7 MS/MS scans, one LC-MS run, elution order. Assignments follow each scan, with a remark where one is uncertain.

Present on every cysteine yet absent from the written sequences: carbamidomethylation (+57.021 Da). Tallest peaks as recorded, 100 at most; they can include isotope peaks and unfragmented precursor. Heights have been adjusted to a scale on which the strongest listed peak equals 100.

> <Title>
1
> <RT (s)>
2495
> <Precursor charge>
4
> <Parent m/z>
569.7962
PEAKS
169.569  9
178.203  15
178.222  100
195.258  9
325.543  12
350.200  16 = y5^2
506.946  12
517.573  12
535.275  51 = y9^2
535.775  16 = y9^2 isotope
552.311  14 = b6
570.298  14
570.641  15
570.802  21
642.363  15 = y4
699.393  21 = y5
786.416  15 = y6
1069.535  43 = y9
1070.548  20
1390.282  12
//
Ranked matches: {"AKPSPAPPSTTTAPDASGPQK[GG]R": "60%", "other": "40%"}

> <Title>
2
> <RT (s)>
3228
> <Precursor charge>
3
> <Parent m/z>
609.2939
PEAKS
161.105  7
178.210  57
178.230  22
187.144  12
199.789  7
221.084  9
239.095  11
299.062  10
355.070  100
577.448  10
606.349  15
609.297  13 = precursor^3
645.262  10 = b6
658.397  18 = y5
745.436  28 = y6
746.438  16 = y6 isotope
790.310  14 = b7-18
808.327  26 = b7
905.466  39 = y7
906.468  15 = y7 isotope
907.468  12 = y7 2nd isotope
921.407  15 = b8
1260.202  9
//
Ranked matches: {"HFSGESYLCSGALK[GG]R": "90%"}

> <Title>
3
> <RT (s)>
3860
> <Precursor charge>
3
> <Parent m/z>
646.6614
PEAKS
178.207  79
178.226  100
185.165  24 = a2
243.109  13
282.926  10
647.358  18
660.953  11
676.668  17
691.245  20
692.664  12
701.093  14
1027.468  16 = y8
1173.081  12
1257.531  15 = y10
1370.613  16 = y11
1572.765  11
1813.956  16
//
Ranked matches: {"VINQILTEMDGM[Oxidation]STK[GG]K": "35%", "VINQILTEM[Oxidation]DGMSTK[GG]K": "20%", "other": "45%"}

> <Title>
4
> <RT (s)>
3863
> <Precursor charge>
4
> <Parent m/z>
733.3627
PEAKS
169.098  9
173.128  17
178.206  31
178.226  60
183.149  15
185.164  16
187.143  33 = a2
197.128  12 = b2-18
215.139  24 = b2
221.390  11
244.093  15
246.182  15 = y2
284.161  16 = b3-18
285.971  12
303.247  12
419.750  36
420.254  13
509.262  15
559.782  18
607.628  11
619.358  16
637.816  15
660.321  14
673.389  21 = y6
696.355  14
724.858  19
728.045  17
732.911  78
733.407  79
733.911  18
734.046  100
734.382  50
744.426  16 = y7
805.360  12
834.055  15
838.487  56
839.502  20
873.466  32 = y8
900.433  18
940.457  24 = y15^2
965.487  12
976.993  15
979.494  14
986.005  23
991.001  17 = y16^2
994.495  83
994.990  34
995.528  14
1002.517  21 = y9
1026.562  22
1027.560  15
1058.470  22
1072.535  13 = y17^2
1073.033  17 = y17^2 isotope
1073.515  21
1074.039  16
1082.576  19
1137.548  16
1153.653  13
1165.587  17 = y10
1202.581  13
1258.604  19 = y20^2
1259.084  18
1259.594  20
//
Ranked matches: {"LTSLNEEYTK[GG]NKTEYEEAQDAIVK": "50%", "LTSLNEEYTKNK[GG]TEYEEAQDAIVK": "40%"}

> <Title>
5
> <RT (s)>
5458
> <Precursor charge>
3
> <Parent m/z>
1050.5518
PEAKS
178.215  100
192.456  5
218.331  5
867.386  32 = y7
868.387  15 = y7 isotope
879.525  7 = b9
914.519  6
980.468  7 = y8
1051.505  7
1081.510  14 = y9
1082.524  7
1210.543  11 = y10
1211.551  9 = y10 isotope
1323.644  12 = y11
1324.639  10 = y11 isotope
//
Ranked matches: {"LKPGDLVGVNK[GG]DSYLILETLPTEYDSR": "50%", "LK[GG]PGDLVGVNKDSYLILETLPTEYDSR": "5%", "other": "45%"}

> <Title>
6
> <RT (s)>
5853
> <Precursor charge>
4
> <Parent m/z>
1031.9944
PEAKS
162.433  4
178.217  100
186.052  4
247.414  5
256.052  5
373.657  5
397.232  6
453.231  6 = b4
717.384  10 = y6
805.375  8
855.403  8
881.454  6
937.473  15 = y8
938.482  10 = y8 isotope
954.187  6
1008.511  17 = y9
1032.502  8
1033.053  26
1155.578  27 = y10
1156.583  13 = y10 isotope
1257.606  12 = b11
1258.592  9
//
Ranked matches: {"[Gln->pyro-Glu]-QEVISTSSK[GG]AEPPQCTSLAWSADGQTLFAGYTDNLVR": "60%", "other": "40%"}

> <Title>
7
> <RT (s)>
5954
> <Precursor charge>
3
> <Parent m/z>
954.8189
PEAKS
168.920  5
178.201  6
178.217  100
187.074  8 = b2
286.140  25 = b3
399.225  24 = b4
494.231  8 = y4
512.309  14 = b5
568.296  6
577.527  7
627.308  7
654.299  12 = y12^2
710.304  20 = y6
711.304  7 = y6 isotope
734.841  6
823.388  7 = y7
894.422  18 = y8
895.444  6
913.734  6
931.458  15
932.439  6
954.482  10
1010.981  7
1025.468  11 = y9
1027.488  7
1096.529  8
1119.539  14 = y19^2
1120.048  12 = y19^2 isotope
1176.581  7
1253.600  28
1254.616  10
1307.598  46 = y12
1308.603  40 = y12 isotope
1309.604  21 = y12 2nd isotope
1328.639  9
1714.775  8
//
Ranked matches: {"DAVLLLFANK[GG]QDLPNAMAISEMTDK": "90%"}

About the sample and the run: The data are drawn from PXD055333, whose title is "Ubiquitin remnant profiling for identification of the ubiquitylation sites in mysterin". This sample is of Homo sapiens origin. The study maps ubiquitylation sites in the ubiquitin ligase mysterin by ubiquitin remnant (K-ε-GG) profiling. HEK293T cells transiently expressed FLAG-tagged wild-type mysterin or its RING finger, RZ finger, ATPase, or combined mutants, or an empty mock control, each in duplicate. Protease for the digest: trypsin. Recorded with HCD fragmentation (instrument: Orbitrap Fusion Lumos).